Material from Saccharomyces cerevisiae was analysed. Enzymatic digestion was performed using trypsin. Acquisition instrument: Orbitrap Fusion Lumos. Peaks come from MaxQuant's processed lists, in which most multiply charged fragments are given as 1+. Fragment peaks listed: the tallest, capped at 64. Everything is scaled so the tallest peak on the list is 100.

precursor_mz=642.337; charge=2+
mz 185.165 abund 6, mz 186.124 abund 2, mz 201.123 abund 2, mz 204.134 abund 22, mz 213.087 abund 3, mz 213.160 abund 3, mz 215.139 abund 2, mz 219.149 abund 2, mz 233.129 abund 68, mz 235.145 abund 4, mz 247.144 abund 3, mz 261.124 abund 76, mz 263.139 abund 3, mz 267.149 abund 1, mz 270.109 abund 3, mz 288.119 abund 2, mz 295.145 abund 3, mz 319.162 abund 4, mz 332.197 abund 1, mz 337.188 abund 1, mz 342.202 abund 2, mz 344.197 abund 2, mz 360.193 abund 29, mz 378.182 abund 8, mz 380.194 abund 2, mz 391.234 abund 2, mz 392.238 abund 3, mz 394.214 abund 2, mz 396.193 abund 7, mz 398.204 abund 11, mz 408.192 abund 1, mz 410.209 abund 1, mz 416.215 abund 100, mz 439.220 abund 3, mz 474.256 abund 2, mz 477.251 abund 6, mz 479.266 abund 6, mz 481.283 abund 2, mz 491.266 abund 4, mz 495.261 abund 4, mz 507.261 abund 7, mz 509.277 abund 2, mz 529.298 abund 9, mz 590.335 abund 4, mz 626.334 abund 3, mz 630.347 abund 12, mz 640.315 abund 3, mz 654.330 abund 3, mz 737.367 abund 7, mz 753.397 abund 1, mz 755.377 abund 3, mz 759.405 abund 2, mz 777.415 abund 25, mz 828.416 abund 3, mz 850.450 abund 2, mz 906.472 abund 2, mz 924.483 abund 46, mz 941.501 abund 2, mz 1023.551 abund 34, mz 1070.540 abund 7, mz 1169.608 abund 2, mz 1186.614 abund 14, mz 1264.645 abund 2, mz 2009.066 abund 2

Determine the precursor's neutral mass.
Taking the proton mass 1.00728 off the m/z and then multiplying by 2 gives 1282.659 Da.

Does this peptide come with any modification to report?
None.

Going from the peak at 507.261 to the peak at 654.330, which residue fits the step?
The gap equals 147.069 and corresponds to phenylalanine (F), which has a residue mass of 147.068.

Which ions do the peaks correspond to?
y2 +GK 204.134, y3 +D 319.162, y4 +P 416.215, y5 +I 529.298, y6 +T 630.347, y7 +F 777.415, y8 +F 924.483, y9 +V 1023.551, y10 +Y 1186.614, b2 +PY 261.124, b3 +V 360.193, b4 +F 507.261, b5 +F 654.330, b6 +T 755.377, y2-18 186.124, y4-18 398.204, y7-18 759.405, y8-18 906.472, b6-18 737.367, b7-18 850.450, a2 233.129, a3 332.197, a4 479.266, a5 626.334, internal PD 213.087, internal TI 215.139, internal VF-28 219.149, internal YV-28 235.145, internal VF 247.144, internal YV 263.139, internal FF-28 267.149, internal PDG 270.109, internal FF 295.145, internal FFT-18 378.182, internal VFF 394.214, internal FFT 396.193, internal YVF 410.209, internal VFFT 495.261, internal FFTI 509.277

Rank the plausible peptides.
* PYVFFTIPDGK, almost certain, 99%

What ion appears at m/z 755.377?
It is b6 at m/z 755.377: the first 6 residues (PYVFFT), charge 1+.